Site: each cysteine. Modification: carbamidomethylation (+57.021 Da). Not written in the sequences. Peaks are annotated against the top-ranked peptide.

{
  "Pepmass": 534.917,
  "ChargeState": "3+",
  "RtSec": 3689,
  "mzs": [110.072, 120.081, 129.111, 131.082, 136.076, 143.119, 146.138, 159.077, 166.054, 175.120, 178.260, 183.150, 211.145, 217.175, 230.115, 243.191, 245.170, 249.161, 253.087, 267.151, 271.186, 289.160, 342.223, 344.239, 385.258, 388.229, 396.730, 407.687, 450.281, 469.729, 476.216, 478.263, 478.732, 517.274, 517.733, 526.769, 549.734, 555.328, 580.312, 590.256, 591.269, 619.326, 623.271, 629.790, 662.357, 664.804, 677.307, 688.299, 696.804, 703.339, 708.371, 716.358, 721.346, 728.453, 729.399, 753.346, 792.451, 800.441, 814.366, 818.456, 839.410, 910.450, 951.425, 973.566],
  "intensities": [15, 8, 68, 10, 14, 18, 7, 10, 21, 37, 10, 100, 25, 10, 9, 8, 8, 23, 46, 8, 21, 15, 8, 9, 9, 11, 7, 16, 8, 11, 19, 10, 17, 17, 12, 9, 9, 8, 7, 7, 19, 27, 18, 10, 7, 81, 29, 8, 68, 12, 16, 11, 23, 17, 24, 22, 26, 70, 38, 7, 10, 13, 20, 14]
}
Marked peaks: 183.150 a2, 664.804 y10-CH4SO^2, 696.804 y10^2, 814.366 y6, 175.120 y1, 677.307 y5, 211.145 b2, 721.346 y11-CH4SO^2, 753.346 y11^2, 951.425 y7, 476.216 y7^2, 591.269 y9-CH4SO^2, 623.271 y9^2, 517.274 y4, 407.687 y6^2, 110.072 immonium H, 517.733 y8-CH4SO^2, 549.734 y8^2, 120.081 immonium F
Leading candidate: PIFFM[+15.9949]HHCNIDR
Reliability: firm
Explained intensity: 45% | Backbone bonds with an ion: 9 of 11 | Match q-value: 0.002 | Protein match: Monophenol monooxygenase protein (RHE_PD00076, Q8KIL0) | Neutral mass: 1601.729 Da | Cleavage: one end was not made by the enzyme

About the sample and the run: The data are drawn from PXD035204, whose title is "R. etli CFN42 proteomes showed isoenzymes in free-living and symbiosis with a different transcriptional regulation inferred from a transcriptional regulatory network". Sample: Rhizobium etli CFN 42. Sample details: strain: CFN42; material: bacteroids from root nodules; setting: symbiosis with Phaseolus vulgaris; time: 18 days post-inoculation. Proteins were cut into peptides with trypsin. The mass spectrometer used was LTQ, with HCD as the fragmentation method.